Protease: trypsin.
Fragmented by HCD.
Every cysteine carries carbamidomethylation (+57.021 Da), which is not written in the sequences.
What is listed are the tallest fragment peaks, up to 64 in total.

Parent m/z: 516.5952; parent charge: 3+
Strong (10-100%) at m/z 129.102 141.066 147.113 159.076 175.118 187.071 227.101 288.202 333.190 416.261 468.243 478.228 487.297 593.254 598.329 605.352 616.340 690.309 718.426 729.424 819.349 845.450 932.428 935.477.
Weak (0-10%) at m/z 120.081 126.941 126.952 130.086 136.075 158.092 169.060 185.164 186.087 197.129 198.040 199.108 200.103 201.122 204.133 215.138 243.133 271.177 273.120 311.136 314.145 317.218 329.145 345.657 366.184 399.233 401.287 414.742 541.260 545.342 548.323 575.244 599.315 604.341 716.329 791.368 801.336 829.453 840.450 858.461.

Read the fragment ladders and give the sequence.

Precursor at m/z 516.5952 and 3+, hence neutral mass 1546.764 Da.

The y ions, taken from the C-terminus, build up from water plus a proton (19.018):
y1 175.118: +156.100 = R
y2 288.202: +113.084 = L/I
y3 416.261: +128.059 = Q
y4 487.297: +71.036 = A
y5 616.340: +129.043 = E
y6 729.424: +113.084 = L/I
y7 858.461: +129.037 = E
From: last y ion; to: whole peptide (MH+); difference: 689.31 = an unresolved gap

We read the b series from the N-terminus, starting from a proton (1.007):
b(n) 187.071: +186.064 = a mass that would fit W, or A + D, or E + G
b(n) 478.228: +291.157 = a mass that would fit K + Y
b(n) 593.254: +115.026 = D
b(n) 690.309: +97.055 = P
b(n) 819.349: +129.040 = E
b(n) 932.428: +113.079 = L/I

What the steps support is [186.064][291.157]DPELEAQLR; they leave the rest open. Any L could be I.

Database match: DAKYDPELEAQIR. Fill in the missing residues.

186.064 Da is DA, whose residues add up to 186.064.
291.157 Da is KY, whose residues add up to 291.158.
The whole peptide comes to 1546.763 Da, against 1546.764 measured.

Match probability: 99%
Assignments: 136.075: imm Y, 158.092: y1-NH3, 159.076: a2, 169.060: b2-H2O, 175.118: y1, 187.071: b2, 199.108: internal PE-CO, 200.103: internal AQ, 215.138: internal EL-CO, 227.101: internal PE, 243.133: internal EL, 271.177: y2-NH3, 288.202: y2, 311.136: internal EAQ-H2O, 329.145: internal EAQ, 345.657: b6 2+, 399.233: y3-NH3, 416.261: y3, 478.228: b4, 487.297: y4, 575.244: b5-H2O, 593.254: b5, 598.329: y5-H2O, 599.315: y5-NH3, 616.340: y5, 690.309: b6, 729.424: y6, 801.336: b7-H2O, 819.349: b7, 840.450: y7-H2O, 858.461: y7, 932.428: b8